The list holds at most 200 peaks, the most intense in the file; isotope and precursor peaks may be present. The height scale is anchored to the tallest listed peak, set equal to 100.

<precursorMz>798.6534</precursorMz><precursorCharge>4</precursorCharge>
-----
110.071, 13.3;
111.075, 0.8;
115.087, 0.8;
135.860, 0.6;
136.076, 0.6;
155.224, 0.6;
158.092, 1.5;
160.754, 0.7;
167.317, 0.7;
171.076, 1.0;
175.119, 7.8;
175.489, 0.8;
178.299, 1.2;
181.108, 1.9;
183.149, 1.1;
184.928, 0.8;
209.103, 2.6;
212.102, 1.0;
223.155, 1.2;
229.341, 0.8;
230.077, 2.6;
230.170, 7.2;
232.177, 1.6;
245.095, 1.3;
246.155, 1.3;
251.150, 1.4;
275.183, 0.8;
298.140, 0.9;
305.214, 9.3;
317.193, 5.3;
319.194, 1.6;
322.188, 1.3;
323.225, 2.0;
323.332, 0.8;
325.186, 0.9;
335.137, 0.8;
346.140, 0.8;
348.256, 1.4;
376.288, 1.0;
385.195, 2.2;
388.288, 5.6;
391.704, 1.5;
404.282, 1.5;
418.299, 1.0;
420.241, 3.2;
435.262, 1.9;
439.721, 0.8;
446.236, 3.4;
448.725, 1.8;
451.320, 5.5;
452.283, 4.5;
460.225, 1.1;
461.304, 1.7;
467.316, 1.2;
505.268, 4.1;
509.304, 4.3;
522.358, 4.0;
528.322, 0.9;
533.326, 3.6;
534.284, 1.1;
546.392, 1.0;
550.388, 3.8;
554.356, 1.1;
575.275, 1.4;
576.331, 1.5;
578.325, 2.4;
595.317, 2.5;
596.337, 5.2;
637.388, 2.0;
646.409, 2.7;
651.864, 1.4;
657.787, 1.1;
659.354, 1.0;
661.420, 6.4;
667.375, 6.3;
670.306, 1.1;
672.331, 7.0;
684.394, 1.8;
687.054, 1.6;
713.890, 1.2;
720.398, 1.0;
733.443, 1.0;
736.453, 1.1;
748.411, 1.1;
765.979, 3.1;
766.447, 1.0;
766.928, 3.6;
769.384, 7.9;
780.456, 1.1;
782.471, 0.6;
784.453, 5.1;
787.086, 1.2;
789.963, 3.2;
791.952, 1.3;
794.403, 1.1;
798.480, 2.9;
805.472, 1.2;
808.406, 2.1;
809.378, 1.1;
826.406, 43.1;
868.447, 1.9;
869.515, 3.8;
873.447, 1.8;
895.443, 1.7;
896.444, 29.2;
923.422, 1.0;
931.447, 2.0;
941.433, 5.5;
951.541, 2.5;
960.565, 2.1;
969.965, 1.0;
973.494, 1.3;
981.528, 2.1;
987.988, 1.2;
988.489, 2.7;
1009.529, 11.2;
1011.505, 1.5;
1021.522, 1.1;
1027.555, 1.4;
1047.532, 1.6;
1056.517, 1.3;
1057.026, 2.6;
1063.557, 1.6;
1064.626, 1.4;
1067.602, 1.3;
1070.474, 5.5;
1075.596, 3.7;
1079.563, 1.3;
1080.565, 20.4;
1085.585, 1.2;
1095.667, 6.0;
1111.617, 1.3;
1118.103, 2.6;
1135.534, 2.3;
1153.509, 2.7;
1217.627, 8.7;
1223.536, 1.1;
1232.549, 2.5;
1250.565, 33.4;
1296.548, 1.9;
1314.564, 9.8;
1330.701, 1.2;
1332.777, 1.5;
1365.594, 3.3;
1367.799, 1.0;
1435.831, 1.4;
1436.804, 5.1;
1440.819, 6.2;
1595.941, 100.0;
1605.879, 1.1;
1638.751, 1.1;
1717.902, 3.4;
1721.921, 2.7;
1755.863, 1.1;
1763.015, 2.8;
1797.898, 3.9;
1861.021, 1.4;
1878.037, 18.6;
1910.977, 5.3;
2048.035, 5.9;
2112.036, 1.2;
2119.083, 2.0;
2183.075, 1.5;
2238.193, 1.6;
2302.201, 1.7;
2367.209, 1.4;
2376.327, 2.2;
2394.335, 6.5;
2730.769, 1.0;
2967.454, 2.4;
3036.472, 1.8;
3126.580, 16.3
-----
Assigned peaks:
* 175.119 = y1 +R
* 246.155 = y2 +A
* 317.193 = y3 +A
* 446.236 = y4 +E
* 575.275 = y5 +E
* 672.331 = y6 +P
* 769.384 = y7 +P
* 385.195 = y7^2
* 826.406 = y8 +G
* 941.433 = y9 +D
* 1070.474 = y10 +E
* 1314.564 = y12 +PM(ox)
* 657.787 = y12^2
* 931.447 = y14^2 +K(tmtpro)D
* 987.988 = y15^2 +L
* 2112.036 = y16 +H
* 1056.517 = y16^2
* 2183.075 = y17 +A
* 452.283 = b1 +(tmtpro)-F
* 509.304 = b2 +G
* 596.337 = b3 +S
* 667.375 = b4 +A
* 896.444 = b6 +DN
* 1009.529 = b7 +I
* 1080.565 = b8 +A
* 1217.627 = b9 +H
* 1330.701 = b10 +L
* 1763.015 = b11 +K(tmtpro)
* 1878.037 = b12 +D
* 808.406 = b17^3
* 158.092 = y1-NH3
* 809.378 = y8-NH3
* 923.422 = y9-H2O
* 1153.509 = y11-CH4SO
* 1250.565 = y12-CH4SO
* 1296.548 = y12-H2O
* 1365.594 = y13-CH4SO
* 1797.898 = y14-CH4SO
* 1910.977 = y15-CH4SO
* 2048.035 = y16-CH4SO
* 2119.083 = y17-CH4SO
* 578.325 = b3-H2O
* 1861.021 = b12-NH3
* 2302.201 = b16-CH4SO
* 868.447 = a6
* 981.528 = a7
* 794.403 = precursor-NH3^4
* 181.108 = int. AH-CO
* 209.103 = int. AH
* 223.155 = int. HL-CO
* 230.077 = int. DN
* 245.095 = int. PM(ox)
* 251.150 = int. HL
* 322.188 = int. IAH
* 546.392 = int. LK(tmtpro)
* 661.420 = int. LK(tmtpro)D
* 798.480 = int. HLK(tmtpro)D
* 110.071 = immonium H
* 305.214 = cleaved tag
* 111.075 = immonium H iso1
* 988.489 = y15^2 iso1
* 1057.026 = y16^2 iso1
Possible sequences:
1. (tmtpro)-FGSADNIAHLK(tmtpro)DPM(ox)EDGPPEEAAR - high
Mods: a TMTpro tag on the N-terminus, a TMTpro tag on K11 and oxidation on M14; Theoretical neutral mass: 3190.5850 Da; Error: -0.2 ppm; Intensity explained: 52%; Bond coverage: 21 of 23; Species: Mus musculus; Neutral mass: 3190.584 Da

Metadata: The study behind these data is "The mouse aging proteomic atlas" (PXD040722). organism=Mus musculus. Sample conditions: strain: C57BL/6J; genotype: wild type; mixed in run: ages 6, 15, 24 and 30 months. Peptides were produced with trypsin as the protease. MS instrument: Orbitrap Fusion Lumos.